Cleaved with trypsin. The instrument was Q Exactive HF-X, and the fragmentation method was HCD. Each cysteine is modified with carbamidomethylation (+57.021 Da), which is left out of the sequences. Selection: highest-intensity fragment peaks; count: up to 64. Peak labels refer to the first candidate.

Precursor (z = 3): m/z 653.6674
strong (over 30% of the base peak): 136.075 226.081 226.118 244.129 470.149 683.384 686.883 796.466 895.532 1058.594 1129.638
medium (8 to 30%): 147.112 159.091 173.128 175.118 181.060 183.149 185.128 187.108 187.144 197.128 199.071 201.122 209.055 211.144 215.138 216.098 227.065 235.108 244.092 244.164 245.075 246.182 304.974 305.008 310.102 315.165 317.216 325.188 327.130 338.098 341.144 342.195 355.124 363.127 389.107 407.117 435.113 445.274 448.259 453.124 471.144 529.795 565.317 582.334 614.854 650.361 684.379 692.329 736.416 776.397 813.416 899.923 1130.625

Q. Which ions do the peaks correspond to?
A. 147.112: y(1) +K, 246.182: y(2) +V, 317.216: y(3) +A, 445.274: y(4) +Q, 582.334: y(5) +H, 683.384: y(6) +T, 342.195: y(6)^2, 796.466: y(7) +I, 895.532: y(8) +V, 1058.594: y(9) +Y, 529.795: y(9)^2, 1129.638: y(10) +A, 565.317: y(10)^2, 614.854: y(11)^2 +V, 686.883: y(13)^2 +GS, 736.416: y(14)^2 +V, 244.092: b(2) +EN, 226.081: b(2)-18, 227.065: b(2)-17, 355.124: b(3)-18, 470.149: b(4)-18, 471.144: b(4)-17, 216.098: a(2), 187.108: SV internal, 187.144: IT-28 internal, 197.128: IT-18 internal, 215.138: IT internal, 226.118: VGS-18 internal, 235.108: AY internal, 244.129: VGS internal, 245.075: ED internal, 315.165: GSVA internal, 136.075: Y immonium

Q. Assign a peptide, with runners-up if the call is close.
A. ENEDVGSVAYVITHQAVK
Probability: 0.99

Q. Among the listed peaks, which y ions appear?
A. y1, y2, y3, y4, y5, y6, y7, y8, y9, y10, y11, y13 and y14.

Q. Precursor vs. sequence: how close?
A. The m/z calculates to 653.6654, so the error is +3.0 ppm.

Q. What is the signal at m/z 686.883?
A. The signal at m/z 686.883 corresponds to y(13)^2, namely the last 13 residues (GSVAYVITHQAVK), charge 2+.